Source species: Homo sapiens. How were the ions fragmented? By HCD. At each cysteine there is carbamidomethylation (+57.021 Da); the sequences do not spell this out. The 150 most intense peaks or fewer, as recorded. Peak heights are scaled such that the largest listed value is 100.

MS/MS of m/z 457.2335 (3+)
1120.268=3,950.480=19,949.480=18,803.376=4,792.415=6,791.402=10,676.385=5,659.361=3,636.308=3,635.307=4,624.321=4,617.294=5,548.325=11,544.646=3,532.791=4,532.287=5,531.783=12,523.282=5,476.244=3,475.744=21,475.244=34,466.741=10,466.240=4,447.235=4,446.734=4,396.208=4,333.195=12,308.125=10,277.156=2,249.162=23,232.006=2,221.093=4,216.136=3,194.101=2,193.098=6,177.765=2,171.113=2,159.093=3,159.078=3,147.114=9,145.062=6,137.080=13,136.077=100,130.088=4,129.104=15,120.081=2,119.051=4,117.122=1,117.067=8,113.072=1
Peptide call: SGYLGTDQSKWK
P(correct): 0.99
Competing matches: nothing close
Chemical formula: C61H92N16O20
Intensity explained: 87%
From protein: S-formylglutathione hydrolase (ESD, P10768)
Residues: 189-200
Organism: Homo sapiens
Measured neutral mass: 1368.679 Da
Order not fixed by the main ion series: S1-G2, S9-K10
Explained peaks: a2 (117.07), y1-H2O (129.10), y1-NH3 (130.09), immonium Y (136.08), immonium Y+i (137.08), b2 (145.06), y1 (147.11), int. GT (159.08), immonium W (159.09), int. LG (171.11), int. GY-CO (193.10), int. GY-CO+i (194.10), int. SK (216.14), int. GY (221.09), int. YL-CO (249.16), int. YL (277.16), b3 (308.13), y2 (333.20), y6^2 (396.21), y7^2 (446.73), y7^2+i (447.24), y8-H2O^2 (466.24), y8^2 (475.24), y8^2+i (475.74), y8^2+2i (476.24), y9-NH3^2 (523.28), y9^2 (531.78), y9^2+i (532.29), y9^2+2i (532.79), y4 (548.33), y5-NH3 (659.36), y5 (676.39), y6 (791.40), y8 (949.48), y8+i (950.48)